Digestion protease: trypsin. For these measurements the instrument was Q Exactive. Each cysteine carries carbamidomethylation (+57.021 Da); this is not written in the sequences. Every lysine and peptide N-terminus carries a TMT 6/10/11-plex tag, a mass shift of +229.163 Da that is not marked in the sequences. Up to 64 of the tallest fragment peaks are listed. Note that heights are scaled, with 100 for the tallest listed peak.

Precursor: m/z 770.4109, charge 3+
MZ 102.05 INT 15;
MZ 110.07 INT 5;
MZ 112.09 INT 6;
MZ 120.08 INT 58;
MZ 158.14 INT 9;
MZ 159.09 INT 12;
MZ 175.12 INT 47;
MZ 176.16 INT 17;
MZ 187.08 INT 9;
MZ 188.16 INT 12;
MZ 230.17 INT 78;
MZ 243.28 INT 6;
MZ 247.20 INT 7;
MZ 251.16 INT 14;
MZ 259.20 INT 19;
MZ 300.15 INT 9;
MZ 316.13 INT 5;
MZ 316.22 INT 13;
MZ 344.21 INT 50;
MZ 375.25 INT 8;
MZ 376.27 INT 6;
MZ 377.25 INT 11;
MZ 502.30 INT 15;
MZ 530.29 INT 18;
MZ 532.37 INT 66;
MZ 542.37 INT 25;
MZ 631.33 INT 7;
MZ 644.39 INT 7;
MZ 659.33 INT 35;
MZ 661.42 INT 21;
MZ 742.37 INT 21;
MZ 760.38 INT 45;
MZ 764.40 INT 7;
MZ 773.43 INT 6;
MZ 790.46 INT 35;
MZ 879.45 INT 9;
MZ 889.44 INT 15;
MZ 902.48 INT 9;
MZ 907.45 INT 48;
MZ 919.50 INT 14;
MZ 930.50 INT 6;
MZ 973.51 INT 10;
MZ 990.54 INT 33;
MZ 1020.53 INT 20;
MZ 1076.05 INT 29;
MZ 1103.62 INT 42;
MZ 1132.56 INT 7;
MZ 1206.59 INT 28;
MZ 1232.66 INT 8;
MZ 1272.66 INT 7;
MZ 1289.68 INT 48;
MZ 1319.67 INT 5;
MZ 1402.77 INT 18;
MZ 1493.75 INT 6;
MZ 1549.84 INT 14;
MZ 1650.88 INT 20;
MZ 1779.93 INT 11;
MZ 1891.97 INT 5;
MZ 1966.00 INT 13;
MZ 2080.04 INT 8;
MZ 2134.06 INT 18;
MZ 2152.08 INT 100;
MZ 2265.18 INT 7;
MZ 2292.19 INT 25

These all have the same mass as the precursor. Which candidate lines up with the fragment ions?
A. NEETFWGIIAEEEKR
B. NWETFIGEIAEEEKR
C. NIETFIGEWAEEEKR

B
b and y ions with a match: 11 for A, 22 for B and 9 for C.

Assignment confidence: 0.99
Peak assignments: whole tag = 230.17, y2 = 532.37, immonium F = 120.08, b1 = 344.21, b5 = 907.45, y9 = 1289.68, y1 = 175.12, b4 = 760.38, y7 = 1103.62, b3 = 659.33, y4 = 790.46, y6 = 990.54, b8 = 1206.59, y3 = 661.42, b4-H2O = 742.37, y12 = 1650.88, b6 = 1020.53, y10 = 1402.77, b2 = 530.29, b5-H2O = 889.44, a2 = 502.30, immonium E = 102.05, y11 = 1549.84, y5 = 919.50, y14 = 1966.00, a1 = 316.22, immonium W = 159.09, y13 = 1779.93, y6-NH3 = 973.51, y5-NH3 = 902.48, a5 = 879.45, internal IGE = 300.15, y8 = 1232.66, parent-H2O+++ = 764.40, a3 = 631.33, y3-NH3 = 644.39, y9-NH3 = 1272.66, immonium R-NH3 = 112.09, y4-NH3 = 773.43, internal WE = 316.13, b9 = 1319.67